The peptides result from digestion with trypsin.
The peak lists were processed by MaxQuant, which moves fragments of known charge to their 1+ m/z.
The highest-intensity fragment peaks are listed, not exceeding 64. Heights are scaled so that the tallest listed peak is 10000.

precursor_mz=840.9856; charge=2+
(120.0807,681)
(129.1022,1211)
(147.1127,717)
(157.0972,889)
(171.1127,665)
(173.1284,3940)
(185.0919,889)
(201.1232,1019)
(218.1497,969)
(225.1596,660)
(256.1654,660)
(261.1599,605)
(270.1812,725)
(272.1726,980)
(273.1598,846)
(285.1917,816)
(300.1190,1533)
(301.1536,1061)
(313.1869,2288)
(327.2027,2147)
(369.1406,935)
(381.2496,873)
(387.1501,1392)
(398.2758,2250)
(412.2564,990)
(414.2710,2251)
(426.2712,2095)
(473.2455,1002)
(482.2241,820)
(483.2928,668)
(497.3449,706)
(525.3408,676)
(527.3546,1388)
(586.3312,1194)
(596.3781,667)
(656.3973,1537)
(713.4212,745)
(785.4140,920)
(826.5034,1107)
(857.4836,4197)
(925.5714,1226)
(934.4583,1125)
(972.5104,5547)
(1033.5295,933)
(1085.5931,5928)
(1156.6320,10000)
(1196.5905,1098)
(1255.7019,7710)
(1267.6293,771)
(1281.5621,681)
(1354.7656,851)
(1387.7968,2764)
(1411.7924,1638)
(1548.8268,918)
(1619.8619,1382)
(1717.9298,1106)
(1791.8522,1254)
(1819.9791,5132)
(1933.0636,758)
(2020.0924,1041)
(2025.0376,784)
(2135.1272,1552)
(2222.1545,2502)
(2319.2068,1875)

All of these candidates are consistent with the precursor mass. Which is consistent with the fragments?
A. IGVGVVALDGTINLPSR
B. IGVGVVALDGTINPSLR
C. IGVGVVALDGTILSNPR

C, IGVGVVALDGTILSNPR.

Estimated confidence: confident
Annotated peaks: {"129.1022": "internal GV-CO", "157.0972": "internal GV", "171.1127": "b2", "173.1284": "internal LS-CO", "201.1232": "internal LS", "256.1654": "internal VGV", "270.1812": "b3", "272.1726": "y2", "313.1869": "internal GVGV", "327.2027": "b4", "398.2758": "a5", "426.2712": "b5", "473.2455": "y4", "497.3449": "a6", "525.3408": "b6", "586.3312": "y5", "596.3781": "b7", "857.4836": "y8", "972.5104": "y9", "1085.5931": "y10", "1156.6320": "y11", "1255.7019": "y12", "1354.7656": "y13", "1411.7924": "y14"}